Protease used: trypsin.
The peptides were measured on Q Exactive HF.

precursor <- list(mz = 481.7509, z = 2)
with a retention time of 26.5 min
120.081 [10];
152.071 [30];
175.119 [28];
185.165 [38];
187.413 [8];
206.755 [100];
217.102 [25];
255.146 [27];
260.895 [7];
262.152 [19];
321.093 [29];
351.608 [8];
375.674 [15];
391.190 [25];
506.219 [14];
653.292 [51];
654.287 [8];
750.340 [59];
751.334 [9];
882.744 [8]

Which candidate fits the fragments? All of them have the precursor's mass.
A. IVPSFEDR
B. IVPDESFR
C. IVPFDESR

C, namely IVPFDESR. Matching b and y ions: 4 for A, 4 for B and 7 for C.

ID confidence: 0.99
Ion assignments: 120.081 F immonium, 175.119 y1, 185.165 a2, 262.152 y2, 375.674 y6++, 391.190 y3, 506.219 y4, 653.292 y5, 750.340 y6